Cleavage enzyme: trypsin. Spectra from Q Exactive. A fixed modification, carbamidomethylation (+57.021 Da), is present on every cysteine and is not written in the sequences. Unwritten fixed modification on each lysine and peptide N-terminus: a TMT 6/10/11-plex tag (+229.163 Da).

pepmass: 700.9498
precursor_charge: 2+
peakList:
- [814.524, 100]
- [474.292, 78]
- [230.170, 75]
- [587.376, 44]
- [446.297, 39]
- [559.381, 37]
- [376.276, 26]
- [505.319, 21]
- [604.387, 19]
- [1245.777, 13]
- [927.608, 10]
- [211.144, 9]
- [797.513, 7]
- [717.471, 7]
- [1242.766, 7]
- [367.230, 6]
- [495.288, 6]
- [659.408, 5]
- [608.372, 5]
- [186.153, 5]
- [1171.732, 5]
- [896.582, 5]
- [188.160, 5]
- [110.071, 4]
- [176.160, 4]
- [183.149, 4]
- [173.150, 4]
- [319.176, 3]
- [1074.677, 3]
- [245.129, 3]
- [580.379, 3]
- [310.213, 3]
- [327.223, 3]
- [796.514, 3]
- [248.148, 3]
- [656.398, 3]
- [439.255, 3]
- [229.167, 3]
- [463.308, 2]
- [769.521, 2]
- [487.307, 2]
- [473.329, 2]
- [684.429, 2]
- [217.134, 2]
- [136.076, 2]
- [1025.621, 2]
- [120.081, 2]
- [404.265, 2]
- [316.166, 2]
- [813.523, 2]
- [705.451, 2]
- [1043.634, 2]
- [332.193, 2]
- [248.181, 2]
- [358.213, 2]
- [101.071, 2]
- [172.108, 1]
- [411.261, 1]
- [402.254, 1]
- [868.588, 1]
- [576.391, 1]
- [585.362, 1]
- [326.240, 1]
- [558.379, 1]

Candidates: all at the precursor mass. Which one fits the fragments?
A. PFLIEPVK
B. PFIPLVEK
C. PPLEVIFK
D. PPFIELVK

Which one? B, PFIPLVEK. Matched b and y fragment ions: 8 for A, 14 for B, 4 for C and 6 for D.

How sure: confident, 99%
Fragment ions: y5 at 814.52, b2 at 474.29, tag ion at 230.17, b3 at 587.38, a2 at 446.30, a3 at 559.38, y1 at 376.28, y2 at 505.32, y3 at 604.39, y6 at 927.61, internal IP at 211.14, b5 at 797.51, y4 at 717.47, b6 at 896.58, internal IP-28 at 183.15, y7 at 1074.68, internal PLV at 310.21, b1 at 327.22, y5-18 at 796.51, internal PLVE at 439.26, a5 at 769.52, y2-18 at 487.31, b4 at 684.43, b7 at 1025.62, imm F at 120.08, internal FIP at 358.21, a6 at 868.59